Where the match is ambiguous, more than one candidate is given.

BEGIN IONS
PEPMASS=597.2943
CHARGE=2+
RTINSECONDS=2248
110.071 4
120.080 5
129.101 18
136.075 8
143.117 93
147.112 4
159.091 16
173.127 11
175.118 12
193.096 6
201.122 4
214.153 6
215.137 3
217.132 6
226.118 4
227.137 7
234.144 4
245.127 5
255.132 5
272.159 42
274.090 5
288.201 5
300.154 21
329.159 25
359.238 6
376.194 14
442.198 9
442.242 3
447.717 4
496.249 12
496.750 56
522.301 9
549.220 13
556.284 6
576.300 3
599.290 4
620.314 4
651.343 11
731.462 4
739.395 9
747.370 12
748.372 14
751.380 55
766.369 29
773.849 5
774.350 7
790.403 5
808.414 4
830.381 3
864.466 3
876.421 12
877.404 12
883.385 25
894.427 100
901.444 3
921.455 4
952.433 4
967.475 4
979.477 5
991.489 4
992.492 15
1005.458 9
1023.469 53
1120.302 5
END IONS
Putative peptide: (+57.02)-LEQDEYALR, 55%
Assigned peaks: {"136.075": "imm. Y", "143.117": "a1", "175.118": "y1", "272.159": "a2", "288.201": "y2", "300.154": "b2", "359.238": "y3", "447.717": "y7 2+", "522.301": "y4", "651.343": "y5", "766.369": "y6", "876.421": "y7-H2O", "877.404": "y7-NH3", "894.427": "y7", "1005.458": "y8-H2O", "1023.469": "y8"}

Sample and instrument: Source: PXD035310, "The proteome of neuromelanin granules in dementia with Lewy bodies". The sample originates from Homo sapiens. Cleavage enzyme: trypsin. Acquisition: HCD on Orbitrap Fusion Lumos.